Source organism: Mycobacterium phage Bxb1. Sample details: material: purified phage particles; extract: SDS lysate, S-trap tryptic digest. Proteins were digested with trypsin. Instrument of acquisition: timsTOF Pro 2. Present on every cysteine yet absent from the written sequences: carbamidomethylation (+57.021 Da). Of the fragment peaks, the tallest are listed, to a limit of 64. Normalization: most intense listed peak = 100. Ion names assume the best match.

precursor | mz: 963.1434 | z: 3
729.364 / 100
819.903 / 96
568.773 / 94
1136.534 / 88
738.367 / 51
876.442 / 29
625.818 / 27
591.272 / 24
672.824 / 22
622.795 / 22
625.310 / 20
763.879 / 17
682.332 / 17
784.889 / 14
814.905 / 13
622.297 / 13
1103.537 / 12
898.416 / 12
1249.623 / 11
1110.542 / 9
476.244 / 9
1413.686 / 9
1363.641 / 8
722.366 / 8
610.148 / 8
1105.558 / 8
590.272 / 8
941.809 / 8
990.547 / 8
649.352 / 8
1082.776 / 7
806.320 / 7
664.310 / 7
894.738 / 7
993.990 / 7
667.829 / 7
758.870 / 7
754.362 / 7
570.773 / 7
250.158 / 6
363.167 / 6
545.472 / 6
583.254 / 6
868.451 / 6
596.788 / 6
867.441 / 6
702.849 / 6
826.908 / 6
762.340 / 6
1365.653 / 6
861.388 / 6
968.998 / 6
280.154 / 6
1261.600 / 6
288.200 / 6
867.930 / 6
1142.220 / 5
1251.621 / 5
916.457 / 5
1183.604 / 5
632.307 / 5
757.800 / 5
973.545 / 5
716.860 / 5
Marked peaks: y2 288.20, y5 722.37, y9 1136.53, y9^2 568.77, y10 1249.62, y10^2 625.31, b5 476.24, b6 591.27, b8 762.34, b11 1103.54, b13 1261.60, parent-64^3 941.81, y10^2 M+1 625.82
Assignment: AIYGADGNEIVSATLYLPDTTM[Oxidation]TWLR [0.90]
Modifications: oxidation on M22
Theoretical neutral mass: 2886.4110 Da
Precursor mass error: -0.9 ppm
Measured neutral mass: 2886.408 Da